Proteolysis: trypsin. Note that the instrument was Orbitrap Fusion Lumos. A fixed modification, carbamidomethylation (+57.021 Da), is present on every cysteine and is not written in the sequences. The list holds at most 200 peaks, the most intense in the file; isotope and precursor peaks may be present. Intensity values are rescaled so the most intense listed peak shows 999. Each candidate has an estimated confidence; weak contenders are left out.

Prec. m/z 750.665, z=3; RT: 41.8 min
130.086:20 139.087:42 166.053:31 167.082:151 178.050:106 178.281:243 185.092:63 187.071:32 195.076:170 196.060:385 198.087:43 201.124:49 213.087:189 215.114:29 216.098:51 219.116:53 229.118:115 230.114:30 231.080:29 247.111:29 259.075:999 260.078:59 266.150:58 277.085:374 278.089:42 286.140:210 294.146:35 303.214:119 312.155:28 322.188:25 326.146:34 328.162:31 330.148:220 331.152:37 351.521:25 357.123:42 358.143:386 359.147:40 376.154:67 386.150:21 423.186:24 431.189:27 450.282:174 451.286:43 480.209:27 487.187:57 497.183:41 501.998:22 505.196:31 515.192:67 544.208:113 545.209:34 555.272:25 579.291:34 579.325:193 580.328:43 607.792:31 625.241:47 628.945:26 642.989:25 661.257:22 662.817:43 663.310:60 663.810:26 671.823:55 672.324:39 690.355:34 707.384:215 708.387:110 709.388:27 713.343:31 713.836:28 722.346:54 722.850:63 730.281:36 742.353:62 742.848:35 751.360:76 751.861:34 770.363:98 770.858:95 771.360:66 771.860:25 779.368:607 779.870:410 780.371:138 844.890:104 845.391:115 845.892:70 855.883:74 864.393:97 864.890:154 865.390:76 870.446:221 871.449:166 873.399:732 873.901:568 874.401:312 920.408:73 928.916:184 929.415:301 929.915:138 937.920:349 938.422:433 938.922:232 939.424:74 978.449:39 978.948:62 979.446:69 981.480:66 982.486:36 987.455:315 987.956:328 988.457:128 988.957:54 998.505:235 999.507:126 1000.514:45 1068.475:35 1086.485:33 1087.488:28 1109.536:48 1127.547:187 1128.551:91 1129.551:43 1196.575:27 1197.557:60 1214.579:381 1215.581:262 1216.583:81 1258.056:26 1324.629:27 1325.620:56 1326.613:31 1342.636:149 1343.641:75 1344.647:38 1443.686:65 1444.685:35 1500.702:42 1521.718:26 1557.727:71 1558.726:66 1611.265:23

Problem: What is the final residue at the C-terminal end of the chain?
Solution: That is lysine (K).

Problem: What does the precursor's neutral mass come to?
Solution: Neutral mass = 3 × (m/z − 1.00728) = 2248.973 Da.

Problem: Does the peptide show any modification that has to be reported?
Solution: Yes. Reportable: oxidation on M2.

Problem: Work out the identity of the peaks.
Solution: y2 +RK 303.21, y3 +F 450.28, y4 +E 579.33, y5 +Q 707.38, y6 +Y 870.45, y7 +Q 998.51, y8 +E 1127.55, y9 +S 1214.58, y9++ 607.79, y10 +Q 1342.64, y10++ 671.82, y11 +T 1443.69, y11++ 722.35, y12 +G 1500.70, y13 +G 1557.73, y13++ 779.37, y14++ +M 844.89, y15++ +G 873.40, y16++ +E 937.92, y17++ +V 987.46, b2 +EM(ox) 277.09, b3 +V 376.15, b4 +E 505.20, y1-NH3 130.09, y5-NH3 690.36, y7-NH3 981.48, y8-H2O 1109.54, y8-H2O++ 555.27, y9-H2O 1196.58, y9-NH3 1197.56, y10-H2O 1324.63, y10-NH3 1325.62, y10-H2O++ 662.82, y10-NH3++ 663.31, y11-H2O++ 713.34, y11-NH3++ 713.84, y13-H2O++ 770.36, y15-H2O++ 864.39, y15-NH3++ 864.89, y16-H2O++ 928.92, y16-NH3++ 929.42, y17-H2O++ 978.45, y17-NH3++ 978.95, b2-CH4SO 213.09, b2-H2O 259.08, b3-CH4SO 312.16, b3-H2O 358.14, b4-H2O 487.19, b5-H2O 544.21, int(EG) 187.07, int(QS-H2O) 198.09, int(VE-CO) 201.12, int(QS) 216.10, int(M(ox)V-CO) 219.12, int(VE) 229.12, int(TQ) 230.11, int(M(ox)V) 247.11, int(VEG) 286.14, b2-H2O iso1 260.08, b2 iso1 278.09, b3-H2O iso1 359.15, y3 iso1 451.29, b5-H2O iso1 545.21, y4 iso1 580.33, y10-NH3++ iso1 663.81, y10++ iso1 672.32, y5 iso1 708.39, y5 iso2 709.39, y11++ iso1 722.85, y13-H2O++ iso1 770.86, y13-H2O++ iso2 771.36, y13-H2O++ iso3 771.86, y13++ iso1 779.87, y13++ iso2 780.37, y14++ iso1 845.39, y14++ iso2 845.89, y15-NH3++ iso1 865.39, y6 iso1 871.45, y15++ iso1 873.90, y15++ iso2 874.40, y16-NH3++ iso1 929.92, y16++ iso1 938.42, y16++ iso2 938.92, y16++ iso3 939.42, y17-NH3++ iso1 979.45, y7-NH3 iso1 982.49, y17++ iso1 987.96, y17++ iso2 988.46, y17++ iso3 988.96, y7 iso1 999.51, y7 iso2 1000.51, y8 iso1 1128.55, y8 iso2 1129.55, y9 iso1 1215.58, y9 iso2 1216.58, y10-NH3 iso1 1326.61, y10 iso1 1343.64, y10 iso2 1344.65, y11 iso1 1444.69, y13 iso1 1558.73

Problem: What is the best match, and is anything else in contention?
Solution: EM(ox)VEGMGGTQSEQYQEFRK, probability 99%

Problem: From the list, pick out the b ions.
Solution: b2, b3 and b4.

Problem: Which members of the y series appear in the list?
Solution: y2, y3, y4, y5, y6, y7, y8, y9, y10, y11, y12, y13, y14, y15, y16 and y17.

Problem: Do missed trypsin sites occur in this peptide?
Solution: Yes: after R18 (1 in all).